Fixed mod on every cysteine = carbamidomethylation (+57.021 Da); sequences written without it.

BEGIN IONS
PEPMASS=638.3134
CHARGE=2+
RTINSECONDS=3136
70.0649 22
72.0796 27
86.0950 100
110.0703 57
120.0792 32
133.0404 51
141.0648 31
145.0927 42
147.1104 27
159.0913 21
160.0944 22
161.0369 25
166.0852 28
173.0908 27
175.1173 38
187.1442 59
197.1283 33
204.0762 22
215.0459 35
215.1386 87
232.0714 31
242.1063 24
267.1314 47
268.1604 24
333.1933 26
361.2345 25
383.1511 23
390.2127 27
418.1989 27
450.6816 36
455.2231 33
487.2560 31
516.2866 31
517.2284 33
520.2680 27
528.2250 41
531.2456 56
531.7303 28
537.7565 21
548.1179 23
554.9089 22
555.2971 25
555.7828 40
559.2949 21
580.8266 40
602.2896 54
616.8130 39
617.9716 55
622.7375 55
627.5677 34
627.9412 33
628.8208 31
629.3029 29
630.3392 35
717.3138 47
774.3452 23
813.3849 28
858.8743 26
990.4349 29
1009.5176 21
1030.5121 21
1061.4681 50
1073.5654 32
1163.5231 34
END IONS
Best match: ITACLDPDGWK, strong
Mass error: +12.3 ppm
Bond coverage: 7 of 10
Neutral mass: 1274.612 Da
Residues whose order the peaks leave open: I1-T2, C4-L5, P7-D8
Annotation: 70.0649 is imm P; 86.0950 is imm L/I; 147.1104 is y1; 159.0913 is imm W; 187.1442 is a2; 197.1283 is b2-H2O; 215.1386 is b2; 268.1604 is b3-H2O; 333.1933 is y2; 390.2127 is y3; 531.2456 is y9++; 559.2949 is b5; 602.2896 is y5; 629.3029 is precursor-H2O++; 717.3138 is y6; 813.3849 is y7-NH3; 990.4349 is y8; 1061.4681 is y9

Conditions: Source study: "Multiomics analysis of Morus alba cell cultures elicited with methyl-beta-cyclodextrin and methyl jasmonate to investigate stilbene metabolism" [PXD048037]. The sample originates from Morus alba. Sample conditions: material: suspension culture cells; extract: total protein, phenol extraction, tryptic digest. Protease used: trypsin. Spectra were recorded on 6550 iFunnel Q-TOF LC/MS using CID fragmentation.